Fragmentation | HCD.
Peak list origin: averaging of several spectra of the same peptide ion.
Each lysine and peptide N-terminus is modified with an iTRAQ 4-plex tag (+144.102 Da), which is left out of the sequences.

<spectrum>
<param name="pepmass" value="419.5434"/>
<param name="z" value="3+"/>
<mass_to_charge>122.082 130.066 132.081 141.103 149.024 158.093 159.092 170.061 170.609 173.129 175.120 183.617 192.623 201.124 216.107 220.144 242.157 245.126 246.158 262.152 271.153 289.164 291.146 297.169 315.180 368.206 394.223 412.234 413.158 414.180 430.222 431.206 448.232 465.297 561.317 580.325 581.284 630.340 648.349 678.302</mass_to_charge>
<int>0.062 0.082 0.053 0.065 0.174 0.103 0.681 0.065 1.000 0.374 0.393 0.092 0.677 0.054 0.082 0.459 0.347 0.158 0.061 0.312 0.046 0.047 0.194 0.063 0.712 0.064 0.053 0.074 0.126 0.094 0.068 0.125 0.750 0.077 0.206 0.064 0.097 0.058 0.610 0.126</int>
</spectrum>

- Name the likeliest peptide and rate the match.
  1. TS[Phospho]PVSLWSR: near certain, 98%

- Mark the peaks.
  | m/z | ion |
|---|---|
| 175.120 | y(1) |
| 262.152 | y(2) |
| 448.232 | y(3) |
| 561.317 | y(4) |
| 648.349 | y(5) |
| 246.158 | b(1) |
| 413.158 | b(2) |
| 158.093 | y(1)-NH3 |
| 245.126 | y(2)-NH3 |
| 430.222 | y(3)-H2O |
| 431.206 | y(3)-NH3 |
| 216.107 | y(3)-NH3(2+) |
| 630.340 | y(5)-H2O |
| 315.180 | b(2)-H3PO4 |
| 412.234 | b(3)-H3PO4 |
| 678.302 | b(5)-H2O |
| 173.129 | internal SL-CO |
| 201.124 | internal SL |
| 159.092 | Imm-W |

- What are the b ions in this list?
  b1 and b2.